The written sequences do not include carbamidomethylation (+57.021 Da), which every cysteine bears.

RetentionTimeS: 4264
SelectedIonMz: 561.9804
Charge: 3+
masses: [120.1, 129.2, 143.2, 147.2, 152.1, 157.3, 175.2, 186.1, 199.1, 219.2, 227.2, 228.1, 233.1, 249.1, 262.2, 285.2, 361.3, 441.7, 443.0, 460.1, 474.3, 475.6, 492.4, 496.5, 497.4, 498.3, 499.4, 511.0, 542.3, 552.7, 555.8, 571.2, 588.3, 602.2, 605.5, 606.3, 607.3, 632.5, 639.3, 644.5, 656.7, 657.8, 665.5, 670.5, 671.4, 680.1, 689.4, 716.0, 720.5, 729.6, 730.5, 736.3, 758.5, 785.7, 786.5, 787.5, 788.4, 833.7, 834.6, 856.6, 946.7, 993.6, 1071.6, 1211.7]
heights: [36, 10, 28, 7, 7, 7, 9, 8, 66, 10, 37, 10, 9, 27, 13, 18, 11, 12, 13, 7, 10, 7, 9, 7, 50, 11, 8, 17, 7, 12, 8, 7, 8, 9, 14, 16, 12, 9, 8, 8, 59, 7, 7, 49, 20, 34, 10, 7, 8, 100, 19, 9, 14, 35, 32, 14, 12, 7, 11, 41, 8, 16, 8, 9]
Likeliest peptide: ILVFSMHADPVLVSR, probability 99%
Modifications: none | Explained intensity: 50% | Cleavages seen: 10 of 14 | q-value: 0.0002 | Stretches of unproven order: S5-M6, A8-D9, P10-V11
Fragment annotation: imm F (120.1) | y(1)-H2O (157.3) | y(1) (175.2) | a(2) (199.1) | b(2) (227.2) | y(2) (262.2) | y(3) (361.3) | y(4) (474.3) | y(9)²⁺ (497.4) | b(5)-H2O (542.3) | y(6) (670.5) | y(6) iso1 (671.4) | y(12)²⁺ (680.1) | y(13)-H2O²⁺ (720.5) | y(13)²⁺ (729.6) | y(14)²⁺ or y(7) (785.7) | y(8) (856.6) | y(9) (993.6) | y(11) (1211.7)

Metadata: The specimen is from Methylorubrum extorquens PA1. Protease used: trypsin. Recorded with HCD fragmentation (instrument: Orbitrap Fusion). Fragment masses are of low resolution, good to about 0.5 m/z.